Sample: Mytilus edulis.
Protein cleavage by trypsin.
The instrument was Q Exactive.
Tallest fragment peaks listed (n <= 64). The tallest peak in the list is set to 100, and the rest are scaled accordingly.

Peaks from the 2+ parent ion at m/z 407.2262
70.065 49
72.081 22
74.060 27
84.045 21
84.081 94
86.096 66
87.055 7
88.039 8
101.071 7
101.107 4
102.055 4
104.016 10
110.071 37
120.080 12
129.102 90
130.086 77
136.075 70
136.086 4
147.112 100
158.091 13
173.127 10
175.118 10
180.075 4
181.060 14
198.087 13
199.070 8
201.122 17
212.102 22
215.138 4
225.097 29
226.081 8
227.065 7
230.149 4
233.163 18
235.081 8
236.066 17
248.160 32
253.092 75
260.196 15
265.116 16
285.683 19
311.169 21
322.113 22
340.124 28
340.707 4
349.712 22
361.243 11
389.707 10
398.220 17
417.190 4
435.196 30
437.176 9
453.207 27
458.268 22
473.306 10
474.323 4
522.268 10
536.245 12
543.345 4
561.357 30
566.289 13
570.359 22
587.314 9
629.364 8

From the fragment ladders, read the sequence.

The neutral mass of the precursor (m/z 407.2262, 2+) is 812.438 Da.

The y ladder begins at 19.018 (water plus a proton) and is read from the C-terminus:
y1 147.112: +128.094 = K
y2 248.160: +101.048 = T
y3 361.243: +113.083 = L/I
y4 474.323: +113.080 = L/I
y5 561.357: +87.034 = S
Beyond the last y ion, up to the whole peptide (MH+): 252.09 = perhaps D + H (order unknown)

b-ion ladder, read starting at the N-terminus, from a single proton (1.007):
b2 253.092: +252.085 = perhaps D + H (order unknown)
b3 340.124: +87.032 = S
b4 453.207: +113.083 = L/I
b5 566.289: +113.082 = L/I
The whole peptide (MH+ - H2O) lies 229.15 above the last b ion, matching perhaps K + T (order unknown)

These singly charged ions give only part of the sequence: {252.085}SLLTK. Each L may be isoleucine.

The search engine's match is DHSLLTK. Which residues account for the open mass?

252.085 Da is DH, whose residues add up to 252.086.
The peptide's calculated mass is 812.439 Da.

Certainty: confident
Interpreted peaks:
- imm T, 74.060
- imm K-NH3, 84.081
- imm L/I, 86.096
- a1, 88.039
- imm K, 101.107
- imm H, 110.071
- y1-H2O, 129.102
- y1-NH3, 130.086
- y1, 147.112
- internal SL-CO, 173.127
- internal SL, 201.122
- internal LT, 215.138
- a2, 225.097
- y2-H2O, 230.149
- b2-H2O, 235.081
- y2, 248.160
- b2, 253.092
- b3-H2O, 322.113
- b3, 340.124
- y6-H2O++, 340.707
- y6++, 349.712
- y3, 361.243
- p-H2O++, 398.220
- b4-H2O, 435.196
- b4, 453.207
- y4, 474.323
- y5-H2O, 543.345
- y5, 561.357
- b5, 566.289